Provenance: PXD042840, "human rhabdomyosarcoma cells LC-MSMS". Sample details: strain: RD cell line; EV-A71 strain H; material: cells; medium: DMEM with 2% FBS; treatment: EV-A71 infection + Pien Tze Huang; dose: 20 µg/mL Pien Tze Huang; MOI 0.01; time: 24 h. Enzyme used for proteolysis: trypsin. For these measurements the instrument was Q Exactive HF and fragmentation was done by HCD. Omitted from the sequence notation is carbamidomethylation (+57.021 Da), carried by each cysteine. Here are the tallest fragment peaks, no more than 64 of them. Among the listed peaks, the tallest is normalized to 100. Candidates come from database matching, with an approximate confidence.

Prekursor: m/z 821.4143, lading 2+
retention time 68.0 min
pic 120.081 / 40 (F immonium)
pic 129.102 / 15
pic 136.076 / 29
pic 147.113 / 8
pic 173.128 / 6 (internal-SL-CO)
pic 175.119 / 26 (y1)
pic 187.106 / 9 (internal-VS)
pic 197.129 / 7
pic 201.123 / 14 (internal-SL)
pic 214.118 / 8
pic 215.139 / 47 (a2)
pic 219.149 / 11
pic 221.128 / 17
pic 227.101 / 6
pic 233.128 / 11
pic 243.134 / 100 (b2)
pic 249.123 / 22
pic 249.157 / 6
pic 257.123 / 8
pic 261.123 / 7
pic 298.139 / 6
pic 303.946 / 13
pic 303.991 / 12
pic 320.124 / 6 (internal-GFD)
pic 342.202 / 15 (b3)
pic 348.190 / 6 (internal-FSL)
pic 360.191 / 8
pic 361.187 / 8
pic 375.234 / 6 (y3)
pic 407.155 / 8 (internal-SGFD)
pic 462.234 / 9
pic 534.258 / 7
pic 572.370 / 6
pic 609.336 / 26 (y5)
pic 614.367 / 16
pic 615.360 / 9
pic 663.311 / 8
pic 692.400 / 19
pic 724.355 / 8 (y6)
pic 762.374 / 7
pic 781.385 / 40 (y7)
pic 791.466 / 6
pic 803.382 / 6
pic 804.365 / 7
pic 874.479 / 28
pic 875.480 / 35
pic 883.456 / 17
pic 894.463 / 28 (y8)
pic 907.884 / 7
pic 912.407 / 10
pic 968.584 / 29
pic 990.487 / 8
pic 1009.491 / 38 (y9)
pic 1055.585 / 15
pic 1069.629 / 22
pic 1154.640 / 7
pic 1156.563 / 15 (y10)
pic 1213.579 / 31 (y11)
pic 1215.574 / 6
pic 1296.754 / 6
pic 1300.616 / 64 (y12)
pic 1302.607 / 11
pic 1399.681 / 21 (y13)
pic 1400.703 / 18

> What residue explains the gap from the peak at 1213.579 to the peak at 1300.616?
Measured gap 87.037 versus residue mass 87.032: a match to serine (S).

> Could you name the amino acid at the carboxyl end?
R, arginine.

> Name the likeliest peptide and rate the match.
LEVSGFDLGDSFSLR - very strong, 99%

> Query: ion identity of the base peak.
m/z 243.134 represents b2, namely the first 2 residues (LE), charge 1+.

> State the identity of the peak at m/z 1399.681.
The peak at m/z 1399.681 is assigned to y13, which represents the last 13 residues (VSGFDLGDSFSLR), charge 1+.

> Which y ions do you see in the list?
y1, y3, y5, y6, y7, y8, y9, y10, y11, y12 and y13.